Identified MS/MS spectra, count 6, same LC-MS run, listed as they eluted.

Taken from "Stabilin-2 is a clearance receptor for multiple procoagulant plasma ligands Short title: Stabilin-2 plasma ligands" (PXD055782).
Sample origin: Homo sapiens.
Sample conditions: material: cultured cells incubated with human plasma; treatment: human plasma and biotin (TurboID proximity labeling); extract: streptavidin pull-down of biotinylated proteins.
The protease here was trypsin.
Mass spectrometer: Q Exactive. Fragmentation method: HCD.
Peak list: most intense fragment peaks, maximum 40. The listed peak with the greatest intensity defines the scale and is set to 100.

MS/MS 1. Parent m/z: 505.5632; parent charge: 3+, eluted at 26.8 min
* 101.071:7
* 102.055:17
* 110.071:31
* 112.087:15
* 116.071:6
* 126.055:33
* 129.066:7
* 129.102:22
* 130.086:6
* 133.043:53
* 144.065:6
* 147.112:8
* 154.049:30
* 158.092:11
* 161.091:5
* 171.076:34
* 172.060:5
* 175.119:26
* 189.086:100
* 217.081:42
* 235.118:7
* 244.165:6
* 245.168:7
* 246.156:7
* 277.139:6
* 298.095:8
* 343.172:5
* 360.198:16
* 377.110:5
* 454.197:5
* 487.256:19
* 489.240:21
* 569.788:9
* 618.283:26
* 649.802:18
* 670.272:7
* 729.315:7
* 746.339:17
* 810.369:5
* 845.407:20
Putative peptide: SEC(+57.02)HRVQEENAR
Reliability: 99%
Chemical formula: C58H95N23O23S; Calculated monoisotopic mass: 1513.6692 Da; Mass error: -0.9 ppm; Intensity explained: 69%; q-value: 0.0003; Protein: Transport and Golgi organization protein 1 homolog (MIA3, Q5JRA6)
Ion assignments:
y1: 175.119
y2: 246.156
y3: 360.198
y4: 489.240
y5: 618.283
y6: 746.339
y7: 845.407
y9++: 569.788
y10++: 649.802
b2: 217.081
b3: 377.110
b5: 670.272
y1-NH3: 158.092
y3-NH3: 343.172
y6-NH3: 729.315
a2: 189.086
internal C(+57.02)H: 298.095
internal C(+57.02)HR: 454.197
imm(Q): 101.071
imm(E): 102.055
imm(H): 110.071
imm(R-NH3): 112.087
imm(C(cam)): 133.043

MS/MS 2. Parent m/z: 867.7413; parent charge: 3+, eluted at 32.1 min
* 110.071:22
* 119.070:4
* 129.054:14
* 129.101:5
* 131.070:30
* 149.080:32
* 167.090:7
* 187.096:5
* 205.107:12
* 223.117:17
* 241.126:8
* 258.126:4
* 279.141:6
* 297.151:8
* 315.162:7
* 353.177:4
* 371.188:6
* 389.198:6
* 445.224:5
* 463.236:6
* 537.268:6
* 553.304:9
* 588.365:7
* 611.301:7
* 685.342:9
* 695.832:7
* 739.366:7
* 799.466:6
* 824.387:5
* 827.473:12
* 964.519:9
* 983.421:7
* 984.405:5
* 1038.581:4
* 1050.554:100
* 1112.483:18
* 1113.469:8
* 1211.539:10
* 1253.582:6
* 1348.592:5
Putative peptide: RVSALNSVHC(+57.02)EHVEDEGESRYK
Reliability: 90%
Chemical formula: C107H169N35O39S; Calculated monoisotopic mass: 2600.2038 Da; Mass error: -0.6 ppm; Intensity explained: 30%; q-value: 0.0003; Protein: Acetyl-CoA carboxylase 1 (ACACA, Q13085)
Ion assignments:
y4: 553.304
y6: 739.366
y8: 983.421
y9: 1112.483
y10: 1211.539
y11: 1348.592
b8: 827.473
b9: 964.519
b11: 1253.582
b12++: 695.832
y1-H2O: 129.101
a8: 799.466
internal LNS-H2O: 297.151
internal LNS: 315.162
imm(H): 110.071

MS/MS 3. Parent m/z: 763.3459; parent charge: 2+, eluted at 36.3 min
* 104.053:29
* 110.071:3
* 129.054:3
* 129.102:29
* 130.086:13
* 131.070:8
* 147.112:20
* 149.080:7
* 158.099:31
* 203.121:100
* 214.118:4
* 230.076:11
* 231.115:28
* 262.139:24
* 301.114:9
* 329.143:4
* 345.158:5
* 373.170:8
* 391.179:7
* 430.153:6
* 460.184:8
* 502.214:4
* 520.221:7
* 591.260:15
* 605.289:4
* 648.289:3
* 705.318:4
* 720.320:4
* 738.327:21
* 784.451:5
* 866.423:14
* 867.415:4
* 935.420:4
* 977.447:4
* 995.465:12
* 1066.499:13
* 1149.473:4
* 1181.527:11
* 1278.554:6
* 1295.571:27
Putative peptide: MVNDAEKFAEEDK
Reliability: 99%
Chemical formula: C64H100N16O25S; Calculated monoisotopic mass: 1524.6766 Da; Mass error: +0.4 ppm; Intensity explained: 86%; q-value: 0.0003; Protein: Endoplasmic reticulum chaperone BiP (HSPA5, P11021)
Ion assignments:
y1: 147.112
y2: 262.139
y3: 391.179
y4: 520.221
y5: 591.260
y6: 738.327
y7: 866.423
y8: 995.465
y9: 1066.499
y10: 1181.527
y11: 1295.571
y11++: 648.289
b2: 231.115
b3: 345.158
b4: 460.184
b8: 935.420
y1-H2O: 129.102
y1-NH3: 130.086
y3-H2O: 373.170
y4-H2O: 502.214
y6-H2O: 720.320
y8-H2O: 977.447
y11-NH3: 1278.554
a2: 203.121
internal VN: 214.118
internal ND: 230.076
internal NDA: 301.114
internal VND: 329.143
internal NDAE: 430.153
imm(M): 104.053

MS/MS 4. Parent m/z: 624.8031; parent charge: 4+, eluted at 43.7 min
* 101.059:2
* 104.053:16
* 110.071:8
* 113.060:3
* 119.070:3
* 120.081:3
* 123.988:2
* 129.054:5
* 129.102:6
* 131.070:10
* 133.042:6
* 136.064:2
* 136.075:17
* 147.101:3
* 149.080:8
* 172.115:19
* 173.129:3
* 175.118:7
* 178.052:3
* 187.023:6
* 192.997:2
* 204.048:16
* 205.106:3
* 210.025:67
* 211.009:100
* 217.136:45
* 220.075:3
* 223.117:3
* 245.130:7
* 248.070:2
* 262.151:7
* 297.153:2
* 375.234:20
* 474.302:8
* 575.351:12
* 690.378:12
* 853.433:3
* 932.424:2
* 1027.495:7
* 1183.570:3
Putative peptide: MIC(+57.02)STQLDRAHGVSSYDTVISR
Reliability: 90%
Chemical formula: C103H170N32O36S2; Calculated monoisotopic mass: 2495.1897 Da; Mass error: -2.6 ppm; Intensity explained: 39%; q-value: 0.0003; Protein: Low-density lipoprotein receptor (LDLR, P01130)
Ion assignments:
y1: 175.118
y2: 262.151
y3: 375.234
y4: 474.302
y5: 575.351
y6: 690.378
y7: 853.433
y9: 1027.495
b2: 245.130
a2: 217.136
imm(M): 104.053
imm(H): 110.071
imm(C(cam)): 133.042
imm(Y): 136.075

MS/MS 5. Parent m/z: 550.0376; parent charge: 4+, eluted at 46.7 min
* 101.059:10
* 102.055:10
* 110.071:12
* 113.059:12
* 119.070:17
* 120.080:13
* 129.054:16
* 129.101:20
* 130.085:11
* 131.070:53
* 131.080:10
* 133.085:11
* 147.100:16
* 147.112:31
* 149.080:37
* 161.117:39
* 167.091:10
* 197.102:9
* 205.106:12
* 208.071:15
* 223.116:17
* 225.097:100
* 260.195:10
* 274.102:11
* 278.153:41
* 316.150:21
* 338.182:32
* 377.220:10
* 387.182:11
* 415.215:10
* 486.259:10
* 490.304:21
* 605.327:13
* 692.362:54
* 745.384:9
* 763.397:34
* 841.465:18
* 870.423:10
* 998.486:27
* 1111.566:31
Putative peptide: SHIQQLRVEEDVASDLVMK
Reliability: 99%
Chemical formula: C93H157N27O32S; Calculated monoisotopic mass: 2196.1209 Da; Mass error: +0.2 ppm; Intensity explained: 53%; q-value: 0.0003; Protein: UDP-glucose:glycoprotein glucosyltransferase 1 (UGGT1, Q9NYU2)
Ion assignments:
y1: 147.112
y2: 278.153
y3: 377.220
y4: 490.304
y5: 605.327
y6: 692.362
y7: 763.397
b2: 225.097
b3: 338.182
y1-H2O: 129.101
y1-NH3: 130.085
y7-H2O: 745.384
a2: 197.102
internal ASD: 274.102
internal SDL: 316.150
internal SDLV: 415.215
imm(E): 102.055
imm(H): 110.071

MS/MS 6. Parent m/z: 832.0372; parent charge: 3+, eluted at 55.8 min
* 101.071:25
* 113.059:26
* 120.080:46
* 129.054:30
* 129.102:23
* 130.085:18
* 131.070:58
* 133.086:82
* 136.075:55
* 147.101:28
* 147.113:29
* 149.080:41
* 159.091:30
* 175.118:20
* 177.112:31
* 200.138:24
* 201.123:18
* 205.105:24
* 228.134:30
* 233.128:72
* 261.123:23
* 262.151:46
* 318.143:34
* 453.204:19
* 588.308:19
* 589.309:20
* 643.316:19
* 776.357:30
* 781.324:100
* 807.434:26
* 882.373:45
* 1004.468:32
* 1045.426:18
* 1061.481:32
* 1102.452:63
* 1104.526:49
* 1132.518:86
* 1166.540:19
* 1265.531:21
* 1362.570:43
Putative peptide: ELRDFDLDGAPYGYTPFC(+57.02)DSR
Reliability: 99%
Chemical formula: C110H156N28O37S; Calculated monoisotopic mass: 2493.0907 Da; Mass error: -0.4 ppm; Intensity explained: 58%; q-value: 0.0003; Protein: UDP-glucose:glycoprotein glucosyltransferase 2 (UGGT2, Q9NYU1)
Ion assignments:
y1: 175.118
y2: 262.151
y6: 781.324
y7: 882.373
y8: 1045.426
y9: 1102.452
y10: 1265.531
y11: 1362.570
b6: 776.357
b8: 1004.468
b9: 1061.481
b10: 1132.518
b5-H2O: 643.316
a10: 1104.526
internal PY-CO: 233.128
internal PY: 261.123
internal PYG: 318.143
imm(F): 120.080
imm(Y): 136.075